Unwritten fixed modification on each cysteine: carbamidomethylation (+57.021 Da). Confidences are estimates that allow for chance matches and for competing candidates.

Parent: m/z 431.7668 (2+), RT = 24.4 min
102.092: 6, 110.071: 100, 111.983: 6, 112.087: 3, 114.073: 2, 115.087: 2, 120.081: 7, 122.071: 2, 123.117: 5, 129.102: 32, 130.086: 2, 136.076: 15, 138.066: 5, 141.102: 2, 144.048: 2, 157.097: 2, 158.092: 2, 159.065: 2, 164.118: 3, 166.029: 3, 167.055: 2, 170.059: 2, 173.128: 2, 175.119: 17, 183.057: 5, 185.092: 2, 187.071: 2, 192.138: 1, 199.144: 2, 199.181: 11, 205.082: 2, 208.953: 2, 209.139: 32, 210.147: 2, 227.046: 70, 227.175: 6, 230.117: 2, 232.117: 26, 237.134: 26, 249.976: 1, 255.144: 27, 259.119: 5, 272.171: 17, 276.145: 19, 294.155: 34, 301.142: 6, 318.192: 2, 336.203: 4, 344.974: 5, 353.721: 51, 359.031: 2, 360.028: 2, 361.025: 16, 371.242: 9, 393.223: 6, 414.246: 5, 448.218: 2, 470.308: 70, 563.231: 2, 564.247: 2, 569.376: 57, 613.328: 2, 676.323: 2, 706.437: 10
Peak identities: imm H 110.071 | imm R-17 112.087 | a2 129.102 | b2 157.097 | y1-17 158.092 | y1 175.119 | internal-VV 199.144 | internal-VH-28 209.139 | internal-VH 237.134 | y2-17 255.144 | y2 272.171 | b3-18 276.145 | b3 294.155 | internal-VHV 336.203 | y6(2+) 353.721 | y3 371.242 | b4 393.223 | y4 470.308 | y5 569.376 | y6 706.437
Assignment: GVHVVVPR, confident
Calculated mass: 861.5185 Da
Explained intensity: 67%
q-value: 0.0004
Measured neutral mass: 861.519 Da
Order not fixed by the main ion series: G1-V2

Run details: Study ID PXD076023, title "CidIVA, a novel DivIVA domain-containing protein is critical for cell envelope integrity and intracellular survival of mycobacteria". The study examines the function of DivIVA-domain proteins of Mycobacterium smegmatis, here the interaction partners of Msm5083 in lipid biogenesis. Anti-FLAG immunoprecipitates from a strain expressing 3XFLAG-tagged Msm5083 and from a control strain carrying the empty 3XFLAG vector, both grown 12 h, were compared in four biological replicates each. FLAG immunoprecipitation from cell lysates; reduction with TCEP, alkylation with iodoacetamide, trypsin digestion 16 h at 37 °C, C18 cleanup; LC-MS/MS on Orbitrap, Proteome Discoverer results. Experimental condition: organism: Mycobacterium smegmatis; material: cell lysate immunoprecipitate; treatment: anti-FLAG pull-down; time: 12 h growth. Enzymatic digestion was performed using trypsin. Instrument = orbitrap; fragmentation = HCD.